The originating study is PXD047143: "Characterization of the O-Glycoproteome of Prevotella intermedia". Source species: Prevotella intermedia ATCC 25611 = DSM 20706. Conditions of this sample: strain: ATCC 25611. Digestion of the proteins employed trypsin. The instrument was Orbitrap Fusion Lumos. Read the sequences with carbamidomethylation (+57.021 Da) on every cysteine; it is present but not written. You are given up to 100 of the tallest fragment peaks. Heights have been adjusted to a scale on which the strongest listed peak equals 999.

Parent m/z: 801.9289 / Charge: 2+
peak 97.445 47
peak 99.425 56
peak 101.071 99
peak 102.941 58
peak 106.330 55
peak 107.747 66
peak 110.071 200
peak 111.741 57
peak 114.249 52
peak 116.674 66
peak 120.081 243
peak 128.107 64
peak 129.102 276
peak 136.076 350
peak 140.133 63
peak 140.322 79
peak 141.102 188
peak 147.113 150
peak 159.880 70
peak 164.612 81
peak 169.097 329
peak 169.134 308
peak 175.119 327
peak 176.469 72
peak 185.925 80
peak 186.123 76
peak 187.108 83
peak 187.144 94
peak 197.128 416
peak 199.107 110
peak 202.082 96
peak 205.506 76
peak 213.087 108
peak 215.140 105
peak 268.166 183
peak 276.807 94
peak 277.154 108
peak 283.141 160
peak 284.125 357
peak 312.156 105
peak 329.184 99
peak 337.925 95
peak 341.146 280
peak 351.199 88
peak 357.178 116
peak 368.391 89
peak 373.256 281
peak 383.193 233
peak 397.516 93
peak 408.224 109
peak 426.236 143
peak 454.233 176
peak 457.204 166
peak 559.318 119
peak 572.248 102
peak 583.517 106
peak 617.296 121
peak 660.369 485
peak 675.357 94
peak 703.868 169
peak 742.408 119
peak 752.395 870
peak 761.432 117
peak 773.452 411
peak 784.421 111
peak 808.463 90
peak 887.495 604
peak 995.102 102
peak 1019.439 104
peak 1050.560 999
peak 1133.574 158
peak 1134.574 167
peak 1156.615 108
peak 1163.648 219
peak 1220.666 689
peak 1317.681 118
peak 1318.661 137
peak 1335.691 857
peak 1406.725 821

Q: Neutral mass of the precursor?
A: 1601.843 Da, calculated as (m/z − 1.00728) × 2.

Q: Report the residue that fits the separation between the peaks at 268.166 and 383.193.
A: The residue mass of asparagine (N) with deamidation is 115.027, which matches the gap of 115.027.

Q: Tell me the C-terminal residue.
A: Arginine [R].

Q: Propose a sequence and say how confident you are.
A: VPAN[Deamidated]GIYNLTADVVR
P(correct): 99%
Other candidates: none found

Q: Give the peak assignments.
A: 1050.560 = y9, 752.395 = y14^2+, 1335.691 = y12, 1406.725 = y13, 1220.666 = y11, 887.495 = y8, 660.369 = y6, 197.128 = b2, 773.452 = y7, 284.125 = int. PAN[Deamidated], 136.076 = imm Y, 169.097 = int. PA, 175.119 = y1, 169.134 = a2, 373.256 = y3, 341.146 = int. PAN[Deamidated]G, 383.193 = b4, 1163.648 = y10, 141.102 = int. PA-28, 268.166 = b3, 454.233 = int. PAN[Deamidated]GI, 703.868 = y13^2+, 1318.661 = y12-17, 617.296 = int. PAN[Deamidated]GIY, 559.318 = y5, 1317.681 = y12-18, 357.178 = int. AN[Deamidated]GI, 277.154 = int. IY, 215.140 = int. LT, 329.184 = int. NLT, 187.144 = int. LT-28

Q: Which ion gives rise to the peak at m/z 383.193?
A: The signal at m/z 383.193 is annotated b4: the first 4 residues (VPAN), charge 1+.

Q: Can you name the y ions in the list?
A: y1, y3, y5, y6, y7, y8, y9, y10, y11, y12, y13 and y14.